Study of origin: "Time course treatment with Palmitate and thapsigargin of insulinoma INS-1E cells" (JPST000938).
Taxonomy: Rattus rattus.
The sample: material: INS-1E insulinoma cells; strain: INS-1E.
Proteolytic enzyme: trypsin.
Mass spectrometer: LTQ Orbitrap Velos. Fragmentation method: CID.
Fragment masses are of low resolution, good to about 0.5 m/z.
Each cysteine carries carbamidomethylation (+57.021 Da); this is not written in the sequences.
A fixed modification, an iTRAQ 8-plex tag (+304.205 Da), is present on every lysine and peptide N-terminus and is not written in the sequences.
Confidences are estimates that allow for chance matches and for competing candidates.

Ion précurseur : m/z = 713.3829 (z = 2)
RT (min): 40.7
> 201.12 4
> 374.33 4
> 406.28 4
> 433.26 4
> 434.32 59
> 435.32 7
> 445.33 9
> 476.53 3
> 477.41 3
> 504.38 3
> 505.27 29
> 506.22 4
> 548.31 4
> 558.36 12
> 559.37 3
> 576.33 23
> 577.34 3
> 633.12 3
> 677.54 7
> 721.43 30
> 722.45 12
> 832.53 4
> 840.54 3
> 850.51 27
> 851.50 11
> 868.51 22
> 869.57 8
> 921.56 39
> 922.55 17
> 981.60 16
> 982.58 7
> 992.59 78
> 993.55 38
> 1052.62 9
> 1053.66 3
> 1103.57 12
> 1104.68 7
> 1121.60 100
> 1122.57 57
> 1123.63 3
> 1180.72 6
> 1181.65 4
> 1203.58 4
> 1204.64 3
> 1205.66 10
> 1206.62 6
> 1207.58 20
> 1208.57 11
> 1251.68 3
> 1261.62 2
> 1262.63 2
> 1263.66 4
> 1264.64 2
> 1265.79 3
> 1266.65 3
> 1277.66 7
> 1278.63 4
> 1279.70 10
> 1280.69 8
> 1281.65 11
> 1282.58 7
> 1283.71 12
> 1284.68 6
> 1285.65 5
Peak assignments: 374.33 (y3); 445.33 (y4); 721.43 (y6); 850.51 (y7); 921.56 (y8); 992.59 (y9); 434.32 (b1); 505.27 (b2); 576.33 (b3); 868.51 (b5); 981.60 (b6); 1052.62 (b7); 1180.72 (b8); 1251.68 (b9); 832.53 (y7-H2O); 406.28 (a1); 477.41 (a2); 548.31 (a3); 677.54 (a4); 840.54 (a5); 558.36 (y5 or b3-H2O); 435.32 (b1 M+1); 506.22 (b2 M+1); 577.34 (b3 M+1); 722.45 (y6 M+1); 851.50 (y7 M+1); 869.57 (b5 M+1); 922.55 (y8 M+1); 982.58 (b6 M+1); 993.55 (y9 M+1); 1053.66 (b7 M+1); 1181.65 (b8 M+1)
First choice: EAAEYIAQAR, 99%
PTMs: only the fixed ones
Calculated mass: 1424.7566 Da
Error: -3.8 ppm
Intensity explained: 60%
Backbone bonds with an ion: 9 of 9
Protein: Peroxisomal biogenesis factor 3 (Pex3, Q9JJK4)
Neutral mass: 1424.751 Da